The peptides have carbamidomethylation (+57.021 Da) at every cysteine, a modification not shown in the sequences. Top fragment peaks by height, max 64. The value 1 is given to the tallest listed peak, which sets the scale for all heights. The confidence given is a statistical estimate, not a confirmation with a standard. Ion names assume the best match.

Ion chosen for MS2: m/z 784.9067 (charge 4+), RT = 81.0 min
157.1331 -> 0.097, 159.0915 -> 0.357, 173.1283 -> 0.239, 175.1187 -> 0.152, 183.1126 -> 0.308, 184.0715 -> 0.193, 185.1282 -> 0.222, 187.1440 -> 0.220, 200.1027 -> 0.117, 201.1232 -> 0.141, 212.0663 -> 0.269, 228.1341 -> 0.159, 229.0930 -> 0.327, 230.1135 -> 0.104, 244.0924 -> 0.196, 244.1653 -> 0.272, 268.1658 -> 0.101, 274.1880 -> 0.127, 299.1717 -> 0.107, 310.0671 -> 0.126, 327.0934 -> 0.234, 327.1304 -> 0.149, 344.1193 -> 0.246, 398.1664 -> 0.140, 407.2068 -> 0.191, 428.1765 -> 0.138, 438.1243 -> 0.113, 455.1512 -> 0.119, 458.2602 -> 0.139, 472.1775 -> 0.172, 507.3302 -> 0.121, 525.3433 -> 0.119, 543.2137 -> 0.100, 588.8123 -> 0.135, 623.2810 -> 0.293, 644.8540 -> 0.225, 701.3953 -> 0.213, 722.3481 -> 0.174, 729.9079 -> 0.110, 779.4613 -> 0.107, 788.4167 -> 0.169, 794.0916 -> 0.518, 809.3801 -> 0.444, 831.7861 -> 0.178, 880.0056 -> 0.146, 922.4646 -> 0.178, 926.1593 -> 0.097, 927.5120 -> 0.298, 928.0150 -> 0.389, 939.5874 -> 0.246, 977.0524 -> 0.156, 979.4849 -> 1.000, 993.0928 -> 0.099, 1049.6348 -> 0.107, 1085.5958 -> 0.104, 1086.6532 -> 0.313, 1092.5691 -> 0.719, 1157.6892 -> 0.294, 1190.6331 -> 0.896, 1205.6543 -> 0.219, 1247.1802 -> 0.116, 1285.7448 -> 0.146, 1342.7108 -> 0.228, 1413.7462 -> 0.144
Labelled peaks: int. TV-CO = 173.13, y1 = 175.12, int. TV-H2O = 183.11, int. QA = 200.10, int. TV = 201.12, b2-NH3 = 212.07, b2 = 229.09, int. DQ = 244.09, int. VAQ = 299.17, b3-NH3 = 327.09, int. PDN = 327.13, b3 = 344.12, y3 = 407.21, int. PDNT = 428.18, b4-NH3 = 455.15, b4 = 472.18, b5 = 543.21, y5 = 623.28, y6 = 722.35, y22 3+ = 794.09, y7 = 809.38, y23 3+ = 831.79, y8 = 922.46, y17 2+ = 927.51, y17 2+ isotope = 928.02, y18 2+ = 977.05, y9 = 979.48, y10 = 1092.57, y22 2+ = 1190.63, y11 = 1205.65, y23 2+ = 1247.18, y12 = 1342.71, y13 = 1413.75
Likeliest peptide: NNDQATLPDNTVAQKIAHLLGLSVTDMTR
Confidence: secure
Modified residues: none
Bonds covered: 19 of 28
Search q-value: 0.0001
Measured neutral mass: 3135.598 Da
Apparently also in the isolation window: LAVQAFADALLVIPK [z=2] - b2 = 185.13, y2 = 244.17, b7 = 701.40, y9 = 939.59, y10 = 1086.65, y11 = 1157.69, y12 = 1285.74

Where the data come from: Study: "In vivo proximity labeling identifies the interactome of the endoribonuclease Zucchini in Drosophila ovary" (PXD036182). Taxon: Drosophila melanogaster. Sample conditions: material: ovary; genotype: transgenic Zucchini-TurboID; treatment: bait: Zucchini-TurboID; extract: streptavidin-enriched biotinylated peptides. The protein sample was treated with trypsin for digestion. Mass spectrometer: Orbitrap Eclipse. Fragmentation method: HCD.